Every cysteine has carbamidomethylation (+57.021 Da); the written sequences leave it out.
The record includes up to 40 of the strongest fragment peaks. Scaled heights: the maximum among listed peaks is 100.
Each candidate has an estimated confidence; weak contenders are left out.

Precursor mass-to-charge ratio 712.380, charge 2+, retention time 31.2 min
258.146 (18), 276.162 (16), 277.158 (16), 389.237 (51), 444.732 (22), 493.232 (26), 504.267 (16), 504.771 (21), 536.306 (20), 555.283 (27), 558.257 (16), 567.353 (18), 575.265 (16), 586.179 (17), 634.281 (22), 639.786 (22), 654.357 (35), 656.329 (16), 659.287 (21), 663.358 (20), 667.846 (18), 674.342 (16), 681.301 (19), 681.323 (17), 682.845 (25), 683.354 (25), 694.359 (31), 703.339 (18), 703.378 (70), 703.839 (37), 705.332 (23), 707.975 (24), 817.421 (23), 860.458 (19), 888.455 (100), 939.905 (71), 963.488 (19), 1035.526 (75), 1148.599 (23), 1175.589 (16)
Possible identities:
1) RPVSDVYAFIEK, probability 0.99
Mods: none | Stretches of unproven order: R1-D5, E11-K12
Interpreted peaks:
258.146 18 y2-H2O
276.162 16 unassigned
277.158 16 unassigned
389.237 51 y3
444.732 22 b8++
493.232 26 unassigned
504.267 16 unassigned
504.771 21 unassigned
536.306 20 y4
555.283 27 b5
558.257 16 unassigned
567.353 18 unassigned
575.265 16 unassigned
586.179 17 unassigned
634.281 22 unassigned
639.786 22 unassigned
654.357 35 b6
656.329 16 unassigned
659.287 21 unassigned
663.358 20 unassigned
667.846 18 unassigned
674.342 16 unassigned
681.301 19 unassigned
681.323 17 unassigned
682.845 25 unassigned
683.354 25 unassigned
694.359 31 unassigned
703.339 18 unassigned
703.378 70 prec-H2O++
703.839 37 unassigned
705.332 23 unassigned
707.975 24 unassigned
817.421 23 b7
860.458 19 a8
888.455 100 b8
939.905 71 unassigned
963.488 19 unassigned
1035.526 75 b9
1148.599 23 b10
1175.589 16 unassigned

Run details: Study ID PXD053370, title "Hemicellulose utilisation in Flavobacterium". The origin of the sample is Flavobacterium sp. F52. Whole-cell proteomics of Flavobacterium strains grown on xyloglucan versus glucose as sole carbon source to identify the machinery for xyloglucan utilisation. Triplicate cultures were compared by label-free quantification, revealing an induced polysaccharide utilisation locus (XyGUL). Sample details: strain: DSM2064 (UW101); material: whole cells; medium: minimal A medium with xyloglucan. Proteolysis: trypsin. Spectra from Orbitrap Fusion.